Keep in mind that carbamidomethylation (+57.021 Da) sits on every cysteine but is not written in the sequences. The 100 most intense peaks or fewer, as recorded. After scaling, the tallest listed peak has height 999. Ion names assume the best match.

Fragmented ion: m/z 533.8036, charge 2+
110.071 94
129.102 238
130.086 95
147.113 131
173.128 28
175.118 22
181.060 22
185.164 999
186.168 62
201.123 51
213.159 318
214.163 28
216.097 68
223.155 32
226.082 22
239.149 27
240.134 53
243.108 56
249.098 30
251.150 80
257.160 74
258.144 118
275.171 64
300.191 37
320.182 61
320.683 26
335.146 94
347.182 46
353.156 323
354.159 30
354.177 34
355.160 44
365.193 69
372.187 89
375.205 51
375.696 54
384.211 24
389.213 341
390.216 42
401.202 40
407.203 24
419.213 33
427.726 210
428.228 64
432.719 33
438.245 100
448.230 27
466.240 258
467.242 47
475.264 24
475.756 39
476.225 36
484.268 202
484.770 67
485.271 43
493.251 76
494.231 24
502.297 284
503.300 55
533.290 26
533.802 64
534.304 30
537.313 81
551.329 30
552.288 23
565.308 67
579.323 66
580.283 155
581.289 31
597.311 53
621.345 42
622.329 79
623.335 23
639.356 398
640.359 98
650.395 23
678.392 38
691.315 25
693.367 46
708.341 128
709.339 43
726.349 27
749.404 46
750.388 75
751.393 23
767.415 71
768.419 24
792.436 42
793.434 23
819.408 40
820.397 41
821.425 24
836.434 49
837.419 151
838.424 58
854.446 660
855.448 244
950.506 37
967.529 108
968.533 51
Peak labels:
y1	147.113
y2	275.171
y3	389.213
y4	502.297
y5	639.356
y5++	320.182
y6	767.415
y6++	384.211
y7	854.446
y7++	427.726
y8	967.529
y8++	484.268
b2	213.159
b3	300.191
b5	565.308
b6	678.392
b7	792.436
y1-H2O	129.102
y1-NH3	130.086
y2-H2O	257.160
y2-NH3	258.144
y3-NH3	372.187
y5-NH3	622.329
y6-NH3	750.388
y6-NH3++	375.696
y7-H2O	836.434
y7-NH3	837.419
y7-NH3++	419.213
y8-NH3	950.506
y8-H2O++	475.264
y8-NH3++	475.756
a2	185.164
a5	537.313
a6	650.395
precursor++	533.802
int. LS-CO	173.128
int. LS	201.123
int. SQ	216.097
int. HL-CO	223.155
int. NQ	243.108
int. HL	251.150
int. SQH-H2O	335.146
int. SQH	353.156
int. HLN	365.193
int. LSQH	466.240
int. QHLN	493.251
H immonium	110.071
a2 isotope	186.168
b2 isotope	214.163
y5++ isotope	320.683
int. SQH isotope	354.159
y3 isotope	390.216
y7++ isotope	428.228
int. LSQH isotope	467.242
y8++ isotope	484.770
y8++ 2nd isotope	485.271
y4 isotope	503.300
precursor++ isotope	534.304
y5-NH3 isotope	623.335
y5 isotope	640.359
y6-NH3 isotope	751.393
y6 isotope	768.419
b7 isotope	793.434
y7-NH3 isotope	838.424
y7 isotope	855.448
y8 isotope	968.533
Proposed sequence: VLSQHLNQK 99%
Formula: C46H79N15O14 | Error: -0.4 ppm | Matched intensity: 84% | Protein: HLA class II histocompatibility antigen, DM beta chain (HLA-DMB, P28068) | Protein's organism: Homo sapiens | Order not shown by the fragments: none

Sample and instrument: The sample material stems from Homo sapiens. Sample conditions: clinical group: histologically normal; time: adult; material: B cells; extract: basic reversed-phase peptide fractionation; method: basic reversed-phase fractionation, LTQ Orbitrap Elite; fraction: 10. Fragmented by HCD.